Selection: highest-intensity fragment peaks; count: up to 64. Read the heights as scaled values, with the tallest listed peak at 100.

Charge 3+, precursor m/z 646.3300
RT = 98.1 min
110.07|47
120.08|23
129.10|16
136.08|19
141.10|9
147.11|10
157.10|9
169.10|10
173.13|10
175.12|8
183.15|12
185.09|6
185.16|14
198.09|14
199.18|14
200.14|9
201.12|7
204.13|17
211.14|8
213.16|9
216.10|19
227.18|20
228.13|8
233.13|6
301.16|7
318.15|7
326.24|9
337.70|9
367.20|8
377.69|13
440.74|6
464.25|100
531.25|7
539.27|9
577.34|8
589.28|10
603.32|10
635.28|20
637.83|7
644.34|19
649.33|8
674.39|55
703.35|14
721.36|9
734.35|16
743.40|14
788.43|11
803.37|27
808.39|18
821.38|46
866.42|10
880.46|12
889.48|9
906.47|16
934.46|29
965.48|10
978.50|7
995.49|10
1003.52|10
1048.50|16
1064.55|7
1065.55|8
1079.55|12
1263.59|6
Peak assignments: 147.11 y(1) +K, 204.13 y(2) +G, 367.20 y(3) +Y, 464.25 y(4) +P, 577.34 y(5) +L, 674.39 y(6) +P, 337.70 y(6)^2+, 788.43 y(7) +N, 889.48 y(8) +T, 1003.52 y(9) +N, 635.28 b(5), 318.15 b(5)^2+, 734.35 b(6) +V, 821.38 b(7) +S, 934.46 b(8) +I, 1048.50 b(9) +N, 1263.59 b(11) +TN, 129.10 y(1)-H2O, 803.37 b(7)-H2O, 906.47 a(8), 173.13 int. SI-CO, 183.15 int. PL-CO, 198.09 int. NT-H2O, 200.14 int. IN-CO, 201.12 int. SI, 211.14 int. PL, 216.10 int. NT, 228.13 int. IN, 120.08 F immonium, 136.08 Y immonium
Interpretation: FDRTDVSINTNPLPYGK, 99%
Calculated monoisotopic mass: 1935.9690 Da | Precursor mass error: -0.4 ppm | Intensity explained: 59% | Backbone bonds with an ion: 12 of 16 | Organism: Aedes aegypti | Order not shown by the fragments: F1-D5

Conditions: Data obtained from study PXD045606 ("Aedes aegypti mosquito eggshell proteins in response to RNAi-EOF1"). The material is from Aedes aegypti aegypti. Recorded for this sample: material: eggshell from mature ovarian follicles; extract: 6 M guanidine hydrochloride extraction, gel band; time: 4 days after blood meal. Peptides were generated by digestion with trypsin. The spectra were recorded on Q Exactive Plus.